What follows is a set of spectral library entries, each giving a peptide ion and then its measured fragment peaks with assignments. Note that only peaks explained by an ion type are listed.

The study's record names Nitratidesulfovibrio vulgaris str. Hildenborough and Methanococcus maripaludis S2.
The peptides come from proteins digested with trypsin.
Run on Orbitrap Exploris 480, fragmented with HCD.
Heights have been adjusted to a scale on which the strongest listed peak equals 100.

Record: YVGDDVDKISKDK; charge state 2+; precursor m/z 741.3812
129.103 | 12 = y(1)-18
130.086 | 3 = y(1)-17
136.076 | 44 = imm(Y)
147.113 | 12 = y(1)
235.145 | 100 = a(2)
244.130 | 3 = y(2)-18
262.141 | 14 = y(2)
263.140 | 30 = b(2)
288.084 | 3 = internal GDD
320.160 | 4 = b(3)
387.152 | 5 = internal VGDD
390.237 | 5 = y(3)
435.190 | 5 = b(4)
459.258 | 2 = y(4)-18
477.269 | 18 = y(4)
524.292 | 8 = y(9)^2
550.217 | 7 = b(5)
572.342 | 3 = y(5)-18
581.807 | 4 = y(10)^2
590.356 | 9 = y(5)
601.312 | 9 = y(11)-18^2
601.807 | 5 = b(11)-18^2
610.314 | 61 = y(11)^2
650.842 | 5 = y(12)-18^2
659.849 | 35 = y(12)^2
668.327 | 10 = b(12)^2
718.449 | 16 = y(6)
732.374 | 29 = parent-18^2
764.311 | 6 = b(7)
815.468 | 2 = y(7)-18
833.475 | 15 = y(7)
892.409 | 4 = b(8)
932.544 | 12 = y(8)
987.480 | 3 = b(9)-18
1005.496 | 11 = b(9)
1047.573 | 15 = y(9)
1092.536 | 5 = b(10)
1162.604 | 8 = y(10)
1201.610 | 11 = y(11)-18
1219.620 | 97 = y(11)
1317.628 | 2 = b(12)-18
1318.699 | 6 = y(12)
1335.656 | 5 = b(12)
Probability correct: 0.99